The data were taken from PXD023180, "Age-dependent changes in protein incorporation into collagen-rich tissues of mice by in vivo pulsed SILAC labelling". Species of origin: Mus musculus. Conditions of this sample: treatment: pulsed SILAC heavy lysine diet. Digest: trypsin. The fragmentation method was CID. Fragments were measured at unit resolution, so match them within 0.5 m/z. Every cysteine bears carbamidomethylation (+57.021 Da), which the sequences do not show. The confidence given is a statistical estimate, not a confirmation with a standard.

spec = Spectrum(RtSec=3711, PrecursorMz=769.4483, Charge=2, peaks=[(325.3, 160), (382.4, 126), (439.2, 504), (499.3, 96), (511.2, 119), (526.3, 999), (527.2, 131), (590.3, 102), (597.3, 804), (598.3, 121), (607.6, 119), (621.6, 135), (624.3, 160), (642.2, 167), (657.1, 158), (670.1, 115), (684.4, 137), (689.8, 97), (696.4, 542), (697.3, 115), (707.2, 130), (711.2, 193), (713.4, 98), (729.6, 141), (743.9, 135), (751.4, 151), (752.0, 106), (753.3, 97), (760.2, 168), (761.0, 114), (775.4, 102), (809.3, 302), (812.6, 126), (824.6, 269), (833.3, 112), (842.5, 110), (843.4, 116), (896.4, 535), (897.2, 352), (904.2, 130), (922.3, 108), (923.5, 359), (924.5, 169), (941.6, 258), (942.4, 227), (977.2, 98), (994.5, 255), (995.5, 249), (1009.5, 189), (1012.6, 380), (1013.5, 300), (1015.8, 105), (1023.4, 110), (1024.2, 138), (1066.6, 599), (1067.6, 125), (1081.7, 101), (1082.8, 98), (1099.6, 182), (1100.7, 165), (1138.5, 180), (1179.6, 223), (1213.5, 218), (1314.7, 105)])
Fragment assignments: [(526.3, "y6"), (597.3, "y7"), (1066.6, "y12"), (696.4, "y8"), (896.4, "y10"), (439.2, "y5"), (1012.6, "b11"), (923.5, "b10-18"), (897.2, "y10 M+1"), (809.3, "y9"), (1013.5, "b11 M+1"), (941.6, "b10"), (994.5, "b11-18"), (1179.6, "y13"), (1213.5, "b14"), (1009.5, "y11"), (1099.6, "b12"), (1138.5, "b13-18"), (924.5, "b10-18 M+1"), (642.2, "b7"), (325.3, "y3"), (624.3, "b7-18"), (527.2, "y6 M+1"), (382.4, "y4"), (1067.6, "y12 M+1"), (598.3, "y7 M+1"), (511.2, "b6-18"), (697.3, "y8 M+1"), (842.5, "b9"), (1314.7, "b15"), (590.3, "y13^2"), (1081.7, "b12-18")]
Candidate sequences:
- SLASLGLSLVASGGTAK[+6.0201] - high
Modifications: a heavy SILAC label on K17
Theoretical neutral mass: 1536.8819 Da
Precursor error: +0.1 ppm
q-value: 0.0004
From protein: Bifunctional purine biosynthesis protein ATIC (Atic, Q9CWJ9)
Measured neutral mass: 1536.882 Da
Order not shown by the fragments: S1-S4, A16-K17